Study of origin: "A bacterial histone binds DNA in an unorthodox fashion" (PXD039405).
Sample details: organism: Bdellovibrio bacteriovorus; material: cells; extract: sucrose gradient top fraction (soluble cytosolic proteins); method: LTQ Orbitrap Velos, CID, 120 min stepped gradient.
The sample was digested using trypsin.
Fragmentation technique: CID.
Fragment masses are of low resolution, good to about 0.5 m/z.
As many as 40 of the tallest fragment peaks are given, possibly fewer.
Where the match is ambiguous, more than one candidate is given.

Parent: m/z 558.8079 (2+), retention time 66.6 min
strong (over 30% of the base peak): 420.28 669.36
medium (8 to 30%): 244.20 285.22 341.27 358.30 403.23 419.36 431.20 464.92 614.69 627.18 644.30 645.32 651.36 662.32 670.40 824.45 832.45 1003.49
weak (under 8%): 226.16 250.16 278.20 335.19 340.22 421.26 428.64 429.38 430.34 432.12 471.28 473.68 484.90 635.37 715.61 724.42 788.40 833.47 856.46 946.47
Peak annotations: 244.20 [y2]; 358.30 [y3]; 669.36 [y6]; 335.19 [y6++]; 832.45 [y7]; 946.47 [y8]; 473.68 [y8++]; 1003.49 [y9]; 285.22 [b3]; 662.32 [b6]; 226.16 [y2-H2O]; 340.22 [y3-H2O]; 651.36 [y6-H2O]; 464.92 [y8-H2O++]; 431.20 [b4-NH3]; 644.30 [b6-H2O]; 645.32 [b6-NH3]; 856.46 [b8-NH3]; 420.28 [a4]; 432.12 [b4-NH3 13C]; 670.40 [y6 13C]; 833.47 [y7 13C]
Sequence: LGNYLTPNPK
Match confidence: near certain
Modified residues: none; Formula: C51H81N13O15; Explained intensity: 74%; Bond coverage: 7 of 9; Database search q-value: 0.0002; Protein's organism: Bdellovibrio bacteriovorus